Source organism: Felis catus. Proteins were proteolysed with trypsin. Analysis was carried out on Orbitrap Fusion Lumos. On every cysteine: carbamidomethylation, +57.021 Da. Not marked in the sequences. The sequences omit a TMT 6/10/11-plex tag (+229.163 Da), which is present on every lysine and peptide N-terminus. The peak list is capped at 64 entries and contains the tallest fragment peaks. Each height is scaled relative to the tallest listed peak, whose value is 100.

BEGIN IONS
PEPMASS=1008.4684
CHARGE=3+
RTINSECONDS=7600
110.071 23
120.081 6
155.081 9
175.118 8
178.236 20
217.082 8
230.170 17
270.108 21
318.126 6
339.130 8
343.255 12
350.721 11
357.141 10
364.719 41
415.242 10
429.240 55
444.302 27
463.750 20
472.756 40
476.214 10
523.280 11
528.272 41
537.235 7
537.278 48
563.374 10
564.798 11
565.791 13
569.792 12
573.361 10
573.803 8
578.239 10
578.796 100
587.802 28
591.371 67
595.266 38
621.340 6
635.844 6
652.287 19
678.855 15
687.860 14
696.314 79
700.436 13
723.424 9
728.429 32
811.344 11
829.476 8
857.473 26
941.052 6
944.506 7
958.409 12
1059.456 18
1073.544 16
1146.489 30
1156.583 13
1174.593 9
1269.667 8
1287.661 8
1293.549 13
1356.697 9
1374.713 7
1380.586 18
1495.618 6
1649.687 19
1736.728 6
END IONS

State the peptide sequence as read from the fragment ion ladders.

For the precursor at m/z 1008.4684 in charge state 3+, the neutral mass is 3022.383 Da.

y series from the C-terminal end, starting value H2O + H+ (19.018):
y1 175.118: +156.100 = R
y? 595.266: +420.148 = a gap, left open
y? 696.314: +101.048 = T
y? 811.344: +115.030 = D
y? 958.409: +147.065 = F
y? 1059.456: +101.047 = T
y? 1146.489: +87.033 = S
y? 1293.549: +147.060 = F
y? 1380.586: +87.037 = S
y? 1495.618: +115.032 = D
y? 1649.687: +154.069 = a gap that fits G + P (order open)
y? 1736.728: +87.041 = S
The last y ion falls 1286.66 short of MH+, which corresponds to a gap, left open

The b series goes from the N-terminus, and its starting value is a proton (1.007):
b1 343.255: +342.248 = L/I with the terminal +229.16
b2 444.302: +101.047 = T
b3 591.371: +147.069 = F
b4 728.429: +137.058 = H
b5 857.473: +129.044 = E
b6 944.506: +87.033 = S
b7 1073.544: +129.038 = E
b8 1174.593: +101.049 = T
b10 1374.713: +200.120 = a gap that fits L/I + S, or T + V (order open)

Across the two ladders, b 1174.593 to the complement of y 1736.728: 113.08 = L/I

Putting the steps together: LTFHESETLS<154.069>DSFSTFDT<420.148>R. This is not a full sequence. Each L may be isoleucine.

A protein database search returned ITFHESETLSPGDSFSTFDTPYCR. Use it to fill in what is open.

154.069 Da is PG, whose residues add up to 154.074.
420.148 Da is PYC(cam), whose residues add up to 420.147.
Peptide mass: 3022.386 Da (calculated).

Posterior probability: 99%
What each peak is: 175.118: y1 | 595.266: y4 | 696.314: y5 | 811.344: y6 | 958.409: y7 | 1059.456: y8 | 1146.489: y9 | 1293.549: y10 | 1380.586: y11 | 1495.618: y12 | 1649.687: y14 | 1736.728: y15 | 343.255: b1 | 444.302: b2 | 591.371: b3 | 728.429: b4 | 364.719: b4^2 | 857.473: b5 | 429.240: b5^2 | 944.506: b6 | 472.756: b6^2 | 1073.544: b7 | 537.278: b7^2 | 1174.593: b8 | 587.802: b8^2 | 1374.713: b10 | 687.860: b10^2 | 318.126: y2-17 | 578.239: y4-17 | 573.361: b3-18 | 463.750: b6-18^2 | 528.272: b7-18^2 | 1156.583: b8-18 | 578.796: b8-18^2 | 1269.667: b9-18 | 1356.697: b10-18 | 678.855: b10-18^2 | 563.374: a3 | 700.436: a4 | 829.476: a5 | 155.081: int. PG | 217.082: int. ES | 270.108: int. PGD | 357.141: int. SPGD | 110.071: imm. H | 120.081: imm. F | 230.170: tag ion